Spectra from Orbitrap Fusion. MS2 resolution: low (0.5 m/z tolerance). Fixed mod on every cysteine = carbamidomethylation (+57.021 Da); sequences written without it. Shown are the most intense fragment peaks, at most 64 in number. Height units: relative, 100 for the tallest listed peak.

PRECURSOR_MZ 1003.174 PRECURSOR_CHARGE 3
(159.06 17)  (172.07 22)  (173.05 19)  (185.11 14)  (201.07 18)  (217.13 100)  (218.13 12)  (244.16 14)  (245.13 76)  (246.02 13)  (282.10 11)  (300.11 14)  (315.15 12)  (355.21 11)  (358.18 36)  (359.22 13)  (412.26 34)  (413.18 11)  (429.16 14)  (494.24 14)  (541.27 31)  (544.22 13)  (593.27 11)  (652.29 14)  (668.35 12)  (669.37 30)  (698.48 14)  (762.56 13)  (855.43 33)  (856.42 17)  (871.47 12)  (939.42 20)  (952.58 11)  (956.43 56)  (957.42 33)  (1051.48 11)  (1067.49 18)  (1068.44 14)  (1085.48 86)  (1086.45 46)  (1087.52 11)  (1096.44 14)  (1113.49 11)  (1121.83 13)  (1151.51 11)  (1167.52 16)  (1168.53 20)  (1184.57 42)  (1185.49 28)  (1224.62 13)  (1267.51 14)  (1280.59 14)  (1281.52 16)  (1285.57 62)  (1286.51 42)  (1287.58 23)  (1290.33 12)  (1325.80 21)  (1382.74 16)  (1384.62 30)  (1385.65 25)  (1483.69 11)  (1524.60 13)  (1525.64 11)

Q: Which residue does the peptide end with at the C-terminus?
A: K, lysine.

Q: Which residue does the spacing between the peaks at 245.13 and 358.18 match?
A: Subtraction gives 113.05, which matches the residue mass of leucine or isoleucine (L/I) (113.08).

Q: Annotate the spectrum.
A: 355.21 -> y3, 412.26 -> y4, 541.27 -> y5, 669.37 -> y6, 855.43 -> y7, 956.43 -> y8, 1085.48 -> y9, 1184.57 -> y10, 1285.57 -> y11, 1384.62 -> y12, 1483.69 -> y13, 871.47 -> y15²⁺, 1168.53 -> y20²⁺, 1290.33 -> y22²⁺, 1325.80 -> y23²⁺, 245.13 -> b2, 358.18 -> b3, 429.16 -> b4, 544.22 -> b5, 698.48 -> b12²⁺, 1524.60 -> b13, 652.29 -> y6-NH3, 1167.52 -> y10-NH3, 1113.49 -> b10-NH3, 217.13 -> a2, 939.42 -> y16²⁺ or y8-NH3, 159.06 -> imm(W), 359.22 -> b3 isotope, 413.18 -> y4 isotope, 856.42 -> y7 isotope, 957.42 -> y8 isotope, 1086.45 -> y9 isotope, 1185.49 -> y10 isotope, 1286.51 -> y11 isotope, 1385.65 -> y12 isotope, 1525.64 -> b13 isotope

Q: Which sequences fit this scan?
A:
* MLLADQGQSWK(+8)EEVVTVETWQEGSLK(+8) (confidence 99%)

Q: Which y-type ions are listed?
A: y3, y4, y5, y6, y7, y8, y9, y10, y11, y12, y13, y15, y20, y22 and y23.